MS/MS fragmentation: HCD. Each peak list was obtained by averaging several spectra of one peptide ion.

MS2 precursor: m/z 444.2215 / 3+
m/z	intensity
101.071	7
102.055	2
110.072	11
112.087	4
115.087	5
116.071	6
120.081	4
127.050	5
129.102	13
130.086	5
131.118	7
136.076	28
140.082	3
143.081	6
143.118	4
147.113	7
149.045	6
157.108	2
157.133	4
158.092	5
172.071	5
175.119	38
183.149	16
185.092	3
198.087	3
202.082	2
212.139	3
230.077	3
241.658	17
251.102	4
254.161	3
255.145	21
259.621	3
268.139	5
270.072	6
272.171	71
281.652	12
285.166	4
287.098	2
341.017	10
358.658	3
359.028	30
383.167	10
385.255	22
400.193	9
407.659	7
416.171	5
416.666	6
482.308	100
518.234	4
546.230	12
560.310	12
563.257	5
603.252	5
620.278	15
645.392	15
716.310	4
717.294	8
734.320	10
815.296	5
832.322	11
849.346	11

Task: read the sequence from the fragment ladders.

The precursor is at m/z 444.2215, its charge is 3+, and its neutral mass is 1329.643 Da.

y ladder (C-terminus first), start = water + proton (19.018):
y1 175.119: +156.101 = R
y2 272.171: +97.052 = P
y3 385.255: +113.084 = L/I
y4 482.308: +97.053 = P
Between the last y ion and the whole peptide (MH+): 848.34 = an unassigned stretch

b series read N-terminus first; origin at a proton (1.007):
b2 285.166: +284.159 = a gap consistent with Q + R
b3 400.193: +115.027 = D
b4 563.257: +163.064 = Y
b5 620.278: +57.021 = G
b6 734.320: +114.042 = N
b7 849.346: +115.026 = D

These singly charged ions give only part of the sequence: <gap 284.159>DYGNDPLPR. Read L as L or I.

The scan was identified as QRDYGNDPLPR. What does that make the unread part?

The gap of 284.159 is QR, calculated 284.160.
Its calculated mass is 1329.643 Da, and the precursor gives 1329.643.

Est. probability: 99%
Assignments: 175.119: y_1+, 272.171: y_2+, 385.255: y_3+, 482.308: y_4+, 241.658: y_4++, 285.166: b_2+, 400.193: b_3+, 563.257: b_4+, 620.278: b_5+, 734.320: b_6+, 849.346: b_7+, 157.108: y_1-H2O+, 158.092: y_1-NH3+, 254.161: y_2-H2O+, 255.145: y_2-NH3+, 268.139: b_2-NH3+, 383.167: b_3-NH3+, 546.230: b_4-NH3+, 603.252: b_5-NH3+, 716.310: b_6-H2O+, 717.294: b_6-NH3+, 358.658: b_6-H2O++, 832.322: b_7-NH3+, 416.171: b_7-H2O++, 416.666: b_7-NH3++, 101.071: a_1+, 172.071: int GN, 202.082: int ND-CO, 230.077: int ND, 287.098: int GND, 112.087: Imm-R-NH3, 136.076: Imm-Y